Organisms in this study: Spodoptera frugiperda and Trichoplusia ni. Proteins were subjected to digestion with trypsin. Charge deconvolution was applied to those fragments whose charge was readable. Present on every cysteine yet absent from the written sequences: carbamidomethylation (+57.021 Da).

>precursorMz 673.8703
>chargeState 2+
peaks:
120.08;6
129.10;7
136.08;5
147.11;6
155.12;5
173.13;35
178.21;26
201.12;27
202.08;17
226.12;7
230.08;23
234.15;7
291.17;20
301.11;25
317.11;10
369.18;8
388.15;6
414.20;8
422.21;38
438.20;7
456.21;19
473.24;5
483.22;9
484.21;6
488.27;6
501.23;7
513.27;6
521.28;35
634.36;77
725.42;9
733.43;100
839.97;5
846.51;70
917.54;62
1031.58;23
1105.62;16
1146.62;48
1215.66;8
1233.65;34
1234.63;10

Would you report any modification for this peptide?
Yes. The peptide carries the following: deamidation on N3.

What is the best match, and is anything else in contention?
1) LSN(deam)NALVLVMGSK - 98%

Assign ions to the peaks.
ion	m/z
y1	147.11
y2	234.15
y3	291.17
y4	422.21
y5	521.28
y6	634.36
y7	733.43
y8	846.51
y9	917.54
y10	1031.58
y11	1146.62
y12	1233.65
b2	201.12
b5	501.23
y1-H2O	129.10
b5-H2O	483.22
b5-NH3	484.21
a2	173.13
a5	473.24
internal N(deam)N-CO	202.08
internal N(deam)N	230.08
internal N(deam)NA	301.11
internal SN(deam)N	317.11
internal SN(deam)NA	388.15
internal N(deam)NAL	414.20

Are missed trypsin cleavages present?
Zero missed sites.